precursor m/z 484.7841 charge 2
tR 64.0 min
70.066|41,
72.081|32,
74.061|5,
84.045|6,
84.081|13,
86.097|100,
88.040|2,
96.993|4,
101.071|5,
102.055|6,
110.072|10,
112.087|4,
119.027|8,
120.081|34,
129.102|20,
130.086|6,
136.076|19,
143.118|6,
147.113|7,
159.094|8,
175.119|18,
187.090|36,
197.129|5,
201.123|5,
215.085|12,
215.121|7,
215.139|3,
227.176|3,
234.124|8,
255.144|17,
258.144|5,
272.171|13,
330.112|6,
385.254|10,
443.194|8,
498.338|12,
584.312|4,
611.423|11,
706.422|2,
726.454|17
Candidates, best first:
#1 [Carbamidomethyl]-RGAEILPR (0.65)
Observed mass: 967.554 Da
Fragment assignments:
ion	m/z
imm. L/I	86.10
imm. P	70.07
y1	175.12
y2-NH3	255.14
y2	272.17
y4	498.34
y3	385.25
imm. E	102.06
imm. E-H2O	84.05
imm. R-NH3	112.09
b5	584.31

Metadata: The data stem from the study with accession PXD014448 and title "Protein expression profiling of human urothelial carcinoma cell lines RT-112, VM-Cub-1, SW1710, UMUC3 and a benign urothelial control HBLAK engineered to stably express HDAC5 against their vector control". The sample was sourced from Homo sapiens. Sample conditions: strain: VM-CUB-1; material: cultured cells; genotype: empty vector control; health: urothelial carcinoma; medium: DMEM GlutaMAX with 10% fetal calf serum. The proteins had been digested by trypsin. Acquired on Q Exactive with HCD.